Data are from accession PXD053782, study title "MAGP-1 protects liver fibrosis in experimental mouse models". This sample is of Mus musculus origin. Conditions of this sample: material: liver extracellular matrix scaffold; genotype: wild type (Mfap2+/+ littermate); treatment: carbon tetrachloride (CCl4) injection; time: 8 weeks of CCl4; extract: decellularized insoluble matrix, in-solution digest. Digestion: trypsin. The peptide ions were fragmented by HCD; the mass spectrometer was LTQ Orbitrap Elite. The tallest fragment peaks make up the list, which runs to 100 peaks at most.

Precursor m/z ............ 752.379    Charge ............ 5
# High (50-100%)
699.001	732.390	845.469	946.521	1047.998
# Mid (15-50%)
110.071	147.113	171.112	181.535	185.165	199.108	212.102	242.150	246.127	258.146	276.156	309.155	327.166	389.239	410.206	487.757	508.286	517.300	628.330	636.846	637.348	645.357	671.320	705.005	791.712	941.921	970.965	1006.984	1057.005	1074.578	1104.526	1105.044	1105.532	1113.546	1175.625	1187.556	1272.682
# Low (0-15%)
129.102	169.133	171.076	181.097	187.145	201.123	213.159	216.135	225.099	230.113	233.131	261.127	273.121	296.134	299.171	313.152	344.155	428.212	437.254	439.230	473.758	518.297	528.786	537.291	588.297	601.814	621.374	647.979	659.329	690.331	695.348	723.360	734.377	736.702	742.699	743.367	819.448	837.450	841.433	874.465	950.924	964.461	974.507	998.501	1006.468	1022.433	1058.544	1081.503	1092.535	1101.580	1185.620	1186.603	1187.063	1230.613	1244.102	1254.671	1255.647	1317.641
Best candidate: VISHAISEHVEDAGVHSGDATLM[+15.9949]LPTQTISQGAIEK (confidence 99%)
Elemental formula: C160H261N45O57S
Theoretical neutral mass: 3756.8629 Da
Protein's organism: Mus musculus
Precursor neutral mass: 3756.859 Da
Order not shown by the fragments: V1-I2, S3-H4, S7-E8, V15-D19, G32-A33
Peak assignments:
* 110.071 = immonium H
* 129.102 = y1-H2O+
* 147.113 = y1+
* 171.112 = internal PT-CO
* 181.097 = internal PT-H2O
* 185.165 = a2+
* 199.108 = internal PT
* 201.123 = internal IS
* 212.102 = internal TQ-H2O
* 213.159 = b2+
* 225.099 = internal SH
* 230.113 = internal TQ
* 233.131 = internal LM[+15.9949]-CO
* 242.150 = internal GAI
* 258.146 = y2-H2O+
* 261.127 = internal LM[+15.9949]
* 273.121 = internal SQG
* 276.156 = y2+
* 296.134 = internal SHA
* 309.155 = internal PTQ-H2O
* 327.166 = internal PTQ
* 344.155 = internal SQGA
* 389.239 = y3+
* 428.212 = internal PTQT
* 437.254 = b4+
* 473.758 = y9++
* 487.757 = b9++
* 508.286 = b5+
* 517.300 = y5+
* 528.786 = y10-H2O++
* 537.291 = b10++
* 601.814 = b11++
* 621.374 = b6+
* 628.330 = y6-NH3+
* 636.846 = y12++
* 637.348 = y12++ isotope
* 645.357 = y6+
* 659.329 = b12++
* 671.320 = b20+++
* 705.005 = b21+++
* 723.360 = b14++
* 732.390 = y7+
* 742.699 = b22+++
* 791.712 = b23+++
* 819.448 = b8-H2O+
* 837.450 = b8+
* 845.469 = y8+
* 946.521 = y9+
* 970.965 = b19++
* 974.507 = b9+
* 1006.468 = b20++
* 1047.998 = b21-H2O++
* 1057.005 = b21++
* 1074.578 = y10+
* 1104.526 = b22-H2O++
* 1113.546 = b22++
* 1175.625 = y11+
* 1185.620 = y23++
* 1187.063 = b23++
* 1187.556 = b23++ isotope
* 1254.671 = y12-H2O+
* 1255.647 = y12-NH3+
* 1272.682 = y12+
* 1317.641 = b12+